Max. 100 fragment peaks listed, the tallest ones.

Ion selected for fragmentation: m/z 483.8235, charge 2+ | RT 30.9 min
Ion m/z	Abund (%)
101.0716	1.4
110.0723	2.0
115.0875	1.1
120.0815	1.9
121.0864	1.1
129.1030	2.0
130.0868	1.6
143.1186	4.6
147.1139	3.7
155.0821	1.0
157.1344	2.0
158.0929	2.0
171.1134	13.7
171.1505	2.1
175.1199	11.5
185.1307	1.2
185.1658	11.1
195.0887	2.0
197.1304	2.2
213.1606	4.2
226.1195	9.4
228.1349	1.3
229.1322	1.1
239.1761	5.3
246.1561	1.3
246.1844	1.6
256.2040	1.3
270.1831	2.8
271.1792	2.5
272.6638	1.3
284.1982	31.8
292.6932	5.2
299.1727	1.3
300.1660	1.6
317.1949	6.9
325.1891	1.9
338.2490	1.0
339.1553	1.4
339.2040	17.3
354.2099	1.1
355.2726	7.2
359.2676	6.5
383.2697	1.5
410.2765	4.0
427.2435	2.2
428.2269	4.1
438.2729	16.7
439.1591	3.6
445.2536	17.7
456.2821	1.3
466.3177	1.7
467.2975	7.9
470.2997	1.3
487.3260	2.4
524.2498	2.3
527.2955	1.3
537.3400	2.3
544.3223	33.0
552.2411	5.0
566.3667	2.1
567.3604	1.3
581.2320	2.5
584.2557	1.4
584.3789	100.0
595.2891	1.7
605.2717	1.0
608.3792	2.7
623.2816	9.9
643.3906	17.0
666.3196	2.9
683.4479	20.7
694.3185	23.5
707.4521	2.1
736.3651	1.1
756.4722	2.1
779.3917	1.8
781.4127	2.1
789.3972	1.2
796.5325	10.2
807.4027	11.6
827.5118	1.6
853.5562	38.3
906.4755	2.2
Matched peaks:
mz,ion
101.0716,imm(Q)
129.1030,y1-H2O+
130.0868,y1-NH3+
143.1186,a2+
147.1139,y1+
171.1134,b2+
185.1658,int. LV-CO
197.1304,int. VP
213.1606,int. LV
226.1195,int. PQ
246.1844,y2+
256.2040,a3+
270.1831,int. GLV
284.1982,b3+
292.6932,y5++
325.1891,int. VPQ
339.2040,int. PQL
355.2726,a4+
359.2676,y3+
383.2697,b4+
438.2729,int. LVPQ
470.2997,y4-NH3+
487.3260,y4+
584.3789,y5+
608.3792,b6+
683.4479,y6+
796.5325,y7+
853.5562,y8+
Candidate: LGLVPQLVK
Match probability: 99%
Formula: C46H83N11O11
Mass error: +5.3 ppm
Explained intensity: 58%
Measured neutral mass: 965.632 Da
Stretches of unproven order: none

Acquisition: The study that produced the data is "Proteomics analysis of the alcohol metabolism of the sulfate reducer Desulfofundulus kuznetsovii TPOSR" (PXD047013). The sample was sourced from Desulfofundulus sp. TPOSR. Sample details: strain: TPOSR (DSM 110707); genome: GCF_011393055.1; material: cells; treatment: lactate (20 mM) as electron donor; time: mid-exponential phase. Proteolysis was carried out with trypsin. The instrument in this experiment was Orbitrap Exploris 480; ions were fragmented by HCD.